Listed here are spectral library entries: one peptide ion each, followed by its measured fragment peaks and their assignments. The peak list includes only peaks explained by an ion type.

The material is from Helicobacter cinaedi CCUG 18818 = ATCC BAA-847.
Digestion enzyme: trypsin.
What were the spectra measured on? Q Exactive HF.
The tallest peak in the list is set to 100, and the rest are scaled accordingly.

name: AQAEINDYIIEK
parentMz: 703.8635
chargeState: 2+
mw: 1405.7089
mz: [129.102, 130.087, 136.076, 147.113, 183.076, 200.103, 201.087, 215.139, 243.133, 258.145, 271.140, 276.155, 343.162, 389.240, 393.140, 400.181, 502.325, 506.224, 659.344, 665.389, 780.412, 894.455, 1007.540, 1136.581, 1207.623]
intensity: [18, 7, 11, 19, 63, 100, 13, 7, 7, 19, 32, 20, 11, 32, 28, 10, 20, 28, 7, 17, 13, 31, 19, 12, 30]
ann: ["y(1)-H2O", "y(1)-NH3", "immonium Y", "y(1)", "b(2)-NH3", "b(2)", "internal AE", "internal EI-CO", "internal EI", "y(2)-H2O", "b(3)", "y(2)", "internal IND", "y(3)", "internal NDY", "b(4)", "y(4)", "internal INDY", "y(11)-H2O²⁺", "y(5)", "y(6)", "y(7)", "y(8)", "y(9)", "y(10)"]
Estimated probability: 99%